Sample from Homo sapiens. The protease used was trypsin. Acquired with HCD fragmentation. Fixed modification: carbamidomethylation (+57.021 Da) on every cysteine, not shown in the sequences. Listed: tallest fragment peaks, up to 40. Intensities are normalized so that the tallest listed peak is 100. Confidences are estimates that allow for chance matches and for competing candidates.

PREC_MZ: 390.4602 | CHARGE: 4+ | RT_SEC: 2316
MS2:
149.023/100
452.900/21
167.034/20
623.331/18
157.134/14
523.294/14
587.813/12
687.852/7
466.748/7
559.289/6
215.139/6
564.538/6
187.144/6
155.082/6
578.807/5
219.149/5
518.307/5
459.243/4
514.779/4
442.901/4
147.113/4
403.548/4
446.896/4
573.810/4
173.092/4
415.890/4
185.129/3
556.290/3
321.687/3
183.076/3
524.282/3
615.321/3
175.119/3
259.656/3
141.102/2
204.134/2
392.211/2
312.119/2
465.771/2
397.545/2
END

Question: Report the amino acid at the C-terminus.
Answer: Lysine (K)

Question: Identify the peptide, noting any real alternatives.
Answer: ALEAELREESQRK
Probability correct: 0.99

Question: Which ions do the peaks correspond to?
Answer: 147.11 = y1 | 518.31 = y4 | 259.66 = y4²⁺ | 466.75 = y7²⁺ | 523.29 = y8²⁺ | 587.81 = y9²⁺ | 392.21 = y9³⁺ | 623.33 = y10²⁺ | 415.89 = y10³⁺ | 687.85 = y11²⁺ | 185.13 = b2 | 514.78 = y8-NH3²⁺ | 578.81 = y9-H2O²⁺ | 157.13 = a2